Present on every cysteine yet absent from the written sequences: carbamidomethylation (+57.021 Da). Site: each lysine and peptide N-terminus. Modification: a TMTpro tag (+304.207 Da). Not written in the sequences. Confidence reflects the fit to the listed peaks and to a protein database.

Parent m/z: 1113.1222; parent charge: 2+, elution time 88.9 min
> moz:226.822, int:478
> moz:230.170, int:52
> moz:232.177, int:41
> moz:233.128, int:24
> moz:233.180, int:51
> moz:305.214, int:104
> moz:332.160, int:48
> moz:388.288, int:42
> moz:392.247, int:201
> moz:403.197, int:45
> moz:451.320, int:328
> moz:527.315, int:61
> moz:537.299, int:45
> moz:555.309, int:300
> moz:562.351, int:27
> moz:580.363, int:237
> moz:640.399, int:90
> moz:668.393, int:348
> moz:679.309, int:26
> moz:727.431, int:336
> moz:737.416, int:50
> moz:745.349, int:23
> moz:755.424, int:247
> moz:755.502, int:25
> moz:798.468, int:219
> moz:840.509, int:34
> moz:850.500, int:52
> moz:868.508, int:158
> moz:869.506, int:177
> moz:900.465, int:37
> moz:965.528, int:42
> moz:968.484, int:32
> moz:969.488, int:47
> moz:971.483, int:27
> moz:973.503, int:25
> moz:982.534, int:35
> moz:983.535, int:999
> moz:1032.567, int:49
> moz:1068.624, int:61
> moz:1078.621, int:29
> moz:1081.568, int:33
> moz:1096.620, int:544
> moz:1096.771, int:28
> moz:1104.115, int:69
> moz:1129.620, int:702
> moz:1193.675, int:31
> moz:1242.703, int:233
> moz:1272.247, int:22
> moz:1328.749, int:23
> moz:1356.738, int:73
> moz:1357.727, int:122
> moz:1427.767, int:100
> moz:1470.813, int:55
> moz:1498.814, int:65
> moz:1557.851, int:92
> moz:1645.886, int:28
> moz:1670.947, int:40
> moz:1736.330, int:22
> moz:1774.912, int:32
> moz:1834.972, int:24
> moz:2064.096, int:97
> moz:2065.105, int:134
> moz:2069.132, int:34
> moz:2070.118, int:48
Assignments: y1 = 451.320, y2 = 580.363, y3 = 727.431, y4 = 798.468, y5 = 869.506, y6 = 1032.567, y7 = 1129.620, y8 = 1242.703, y9 = 1357.727, y10 = 1470.813, y11 = 1557.851, b1 = 392.247, b2 = 555.309, b3 = 668.393, b4 = 755.424, b5 = 868.508, b6 = 983.535, b7 = 1096.620, b8 = 1193.675, b9 = 1356.738, b10 = 1427.767, b11 = 1498.814, b12 = 1645.886, b13 = 1774.912, y2-H2O = 562.351, b2-H2O = 537.299, b4-H2O = 737.416, b5-H2O = 850.500, b6-H2O = 965.528, a2 = 527.315, a3 = 640.399, a5 = 840.509, a7 = 1068.624, a9 = 1328.749, precursor-H2O²⁺ = 1104.115, PYA internal = 332.160, PYAA internal = 403.197, PYAAFE internal = 679.309, tag ion = 305.214
Candidate: SYLSLDLPYAAFEK 0.99
Elemental formula: C93[13C]14H163N17[15N]4O29
Error: +1.0 ppm
Explained intensity: 82%
Bonds covered: 13 of 13
Protein: Swiss Army Knife 2H phosphoesterase domain-containing protein (Bd2054, Q6MLF7)
Species: Bdellovibrio bacteriovorus
Residues the ladder does not order: none

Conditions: This sample is of Bdellovibrio bacteriovorus HD100 origin. Sample conditions: strain: HD100 and K-12 MG1655; material: cell pellet; genotype: wild type; medium: Ca/HEPES buffer. Digested with trypsin. Spectrometer: Orbitrap Fusion Lumos.